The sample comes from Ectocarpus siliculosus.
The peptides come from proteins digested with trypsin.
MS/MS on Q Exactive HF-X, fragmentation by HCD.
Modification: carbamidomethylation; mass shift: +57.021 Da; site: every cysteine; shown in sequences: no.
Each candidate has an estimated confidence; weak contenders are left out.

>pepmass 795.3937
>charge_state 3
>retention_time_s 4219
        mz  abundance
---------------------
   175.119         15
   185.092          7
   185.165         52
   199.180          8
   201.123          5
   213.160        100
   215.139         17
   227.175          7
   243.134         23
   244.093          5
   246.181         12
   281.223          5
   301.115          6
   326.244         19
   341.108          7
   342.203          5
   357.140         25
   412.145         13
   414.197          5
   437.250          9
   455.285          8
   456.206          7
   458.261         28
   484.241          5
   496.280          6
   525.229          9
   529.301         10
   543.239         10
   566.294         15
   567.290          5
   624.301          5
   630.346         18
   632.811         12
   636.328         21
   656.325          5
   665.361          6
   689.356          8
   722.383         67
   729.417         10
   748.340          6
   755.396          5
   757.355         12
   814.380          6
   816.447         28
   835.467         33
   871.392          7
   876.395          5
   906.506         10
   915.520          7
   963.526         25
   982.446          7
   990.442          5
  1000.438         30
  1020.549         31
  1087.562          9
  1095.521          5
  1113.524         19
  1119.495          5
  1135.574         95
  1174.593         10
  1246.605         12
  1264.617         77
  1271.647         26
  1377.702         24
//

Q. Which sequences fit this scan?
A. MPSVEGGVGGELPSGDVSVTAPDVK (near certain, 99%)

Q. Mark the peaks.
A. 246.181 = y(2), 458.261 = y(4), 529.301 = y(5), 630.346 = y(6), 729.417 = y(7), 816.447 = y(8), 915.520 = y(9), 1087.562 = y(11), 1174.593 = y(12), 1271.647 = y(13), 636.328 = y(13)^2+, 757.355 = b(8), 814.380 = b(9), 871.392 = b(10), 1000.438 = b(11), 1113.524 = b(12), 1095.521 = b(12)-18, 244.093 = internal-EGG, 357.140 = internal-PSGD, 456.206 = internal-PSGDV, 543.239 = internal-PSGDVS

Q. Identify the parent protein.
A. Similar to AHNAK nucleoprotein (Esi_0000_0320, D8LB94), residues 1253 to 1277.

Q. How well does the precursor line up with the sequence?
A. Calculated m/z 795.3932 implies an error of +0.7 ppm.

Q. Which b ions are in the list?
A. b8, b9, b10, b11 and b12.

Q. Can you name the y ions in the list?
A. y2, y4, y5, y6, y7, y8, y9, y11, y12 and y13.